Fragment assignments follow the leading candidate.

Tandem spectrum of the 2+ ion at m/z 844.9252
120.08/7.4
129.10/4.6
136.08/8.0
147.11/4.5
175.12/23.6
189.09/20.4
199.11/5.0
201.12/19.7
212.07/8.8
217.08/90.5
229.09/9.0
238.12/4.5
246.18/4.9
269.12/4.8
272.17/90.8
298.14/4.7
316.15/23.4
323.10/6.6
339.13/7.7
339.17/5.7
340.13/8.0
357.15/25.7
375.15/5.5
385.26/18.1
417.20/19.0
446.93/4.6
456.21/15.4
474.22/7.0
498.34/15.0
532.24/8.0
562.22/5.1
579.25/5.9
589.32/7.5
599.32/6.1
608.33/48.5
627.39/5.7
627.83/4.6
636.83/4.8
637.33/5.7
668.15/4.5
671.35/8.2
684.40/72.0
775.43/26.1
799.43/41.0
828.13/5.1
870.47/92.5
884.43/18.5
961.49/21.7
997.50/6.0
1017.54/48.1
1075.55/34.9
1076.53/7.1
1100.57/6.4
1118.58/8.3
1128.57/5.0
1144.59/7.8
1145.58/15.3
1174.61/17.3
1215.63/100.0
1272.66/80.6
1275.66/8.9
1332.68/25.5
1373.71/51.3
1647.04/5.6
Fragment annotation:
1215.63	y11
870.47	y8
272.17	y2
217.08	b2
1272.66	y12
684.40	y6
1373.71	y13
608.33	y11++
1017.54	y9
799.43	y7
175.12	y1
316.15	b3
189.09	a2
201.12	internal VT
417.20	b4
385.26	y3
456.21	b5-H2O
498.34	y4
1118.58	y10
532.24	internal PTFAD
120.08	Imm-F
474.22	b5
1100.57	y10-H2O
599.32	y11-H2O++
627.39	y5
637.33	y12++ M+1
199.11	internal PT
636.83	y12++
298.14	b3-H2O
627.83	y12-H2O++
Likeliest peptide: SEVTGPTFADGELIPR
P(correct): 99%
Error: -3.5 ppm
Protein match: Rab11 family-interacting protein 4 (RAB11FIP4, Q86YS3)
Location: 114-129
Neutral mass: 1687.836 Da
Residues the ladder does not order: S1-E2

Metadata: The sample material stems from Homo sapiens. MS/MS fragmentation: HCD.